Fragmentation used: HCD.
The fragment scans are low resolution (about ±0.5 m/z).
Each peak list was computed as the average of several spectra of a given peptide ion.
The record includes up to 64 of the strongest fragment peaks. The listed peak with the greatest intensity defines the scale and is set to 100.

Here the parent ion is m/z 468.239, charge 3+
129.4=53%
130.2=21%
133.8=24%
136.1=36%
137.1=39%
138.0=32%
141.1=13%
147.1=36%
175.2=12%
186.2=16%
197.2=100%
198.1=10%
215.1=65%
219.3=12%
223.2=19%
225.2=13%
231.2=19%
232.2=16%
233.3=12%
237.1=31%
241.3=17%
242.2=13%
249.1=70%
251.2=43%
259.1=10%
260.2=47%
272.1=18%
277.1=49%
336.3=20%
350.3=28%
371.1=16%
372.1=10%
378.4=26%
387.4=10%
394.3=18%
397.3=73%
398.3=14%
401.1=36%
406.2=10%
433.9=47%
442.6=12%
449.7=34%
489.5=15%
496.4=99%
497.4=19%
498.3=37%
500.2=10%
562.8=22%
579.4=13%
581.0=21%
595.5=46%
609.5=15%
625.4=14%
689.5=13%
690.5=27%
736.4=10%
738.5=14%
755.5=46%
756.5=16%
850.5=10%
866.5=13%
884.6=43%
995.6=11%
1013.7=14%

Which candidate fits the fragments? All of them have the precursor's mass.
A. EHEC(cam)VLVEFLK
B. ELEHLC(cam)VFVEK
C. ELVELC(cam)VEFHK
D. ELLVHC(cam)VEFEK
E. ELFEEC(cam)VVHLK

It's E: ELFEEC(cam)VVHLK. The b and y ion matches total 7 for A, 3 for B, 2 for C, 3 for D and 13 for E.

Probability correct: 0.99
Annotation: 147.1 [y1] | 215.1 [a2] | 225.2 [b2-H2O] | 260.2 [y2] | 378.4 [y6^2] | 397.3 [y3] | 398.3 [y3 M+1] | 442.6 [y7^2] | 496.4 [y4] | 497.4 [y4 M+1] | 581.0 [y9^2] | 595.5 [y5] | 755.5 [y6] | 756.5 [y6 M+1] | 866.5 [y7-H2O] | 884.6 [y7] | 995.6 [y8-H2O] | 1013.7 [y8]